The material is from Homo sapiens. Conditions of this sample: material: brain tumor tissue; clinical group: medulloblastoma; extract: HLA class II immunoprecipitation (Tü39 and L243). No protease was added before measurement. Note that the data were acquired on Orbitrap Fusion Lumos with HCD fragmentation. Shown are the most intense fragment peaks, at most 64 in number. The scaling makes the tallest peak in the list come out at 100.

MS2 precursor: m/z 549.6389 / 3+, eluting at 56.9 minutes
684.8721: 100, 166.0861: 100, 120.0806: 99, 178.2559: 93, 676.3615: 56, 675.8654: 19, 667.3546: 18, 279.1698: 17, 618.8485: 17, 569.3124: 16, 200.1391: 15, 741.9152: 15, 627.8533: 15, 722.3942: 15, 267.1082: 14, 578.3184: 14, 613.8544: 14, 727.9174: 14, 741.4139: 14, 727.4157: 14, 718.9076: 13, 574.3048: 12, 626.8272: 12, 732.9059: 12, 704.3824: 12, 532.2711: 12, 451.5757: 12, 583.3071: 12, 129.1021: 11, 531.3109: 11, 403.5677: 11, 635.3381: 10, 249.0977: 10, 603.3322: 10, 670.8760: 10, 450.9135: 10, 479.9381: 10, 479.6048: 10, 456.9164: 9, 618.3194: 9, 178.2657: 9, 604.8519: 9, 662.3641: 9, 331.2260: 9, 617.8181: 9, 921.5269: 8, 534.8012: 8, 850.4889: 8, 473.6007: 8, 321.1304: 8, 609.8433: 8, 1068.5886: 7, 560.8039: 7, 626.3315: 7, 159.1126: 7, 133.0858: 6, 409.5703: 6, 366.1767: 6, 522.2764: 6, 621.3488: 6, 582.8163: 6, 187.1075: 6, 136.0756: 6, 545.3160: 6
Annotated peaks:
y1 +F: 166.09
y2 +I: 279.17
b2 +EH: 267.11
b3 +V: 366.18
b4 +R: 522.28
b5 +V: 621.35
b6 +T: 722.39
b7 +K: 850.49
b8 +A: 921.53
b9 +F: 1068.59
b9²⁺: 534.80
b10²⁺ +S: 578.32
b11²⁺ +V: 627.85
b12²⁺ +N: 684.87
b13²⁺ +I: 741.41
b2-H2O: 249.10
b5-H2O: 603.33
b6-H2O: 704.38
b10-H2O²⁺: 569.31
b11-H2O²⁺: 618.85
b12-H2O²⁺: 675.87
b12-NH3²⁺: 676.36
b13-NH3²⁺: 732.91
SV-CO internal: 159.11
SV internal: 187.11
KA internal: 200.14
F immonium: 120.08
b13²⁺ 13C: 741.92
Candidate: EHVRVTKAFSVNIF (99%)
PTMs: none
Source protein: Lysosome-associated membrane glycoprotein 1 (LAMP1, P11279)
Measured neutral mass: 1645.895 Da
Residues the ladder does not order: E1-H2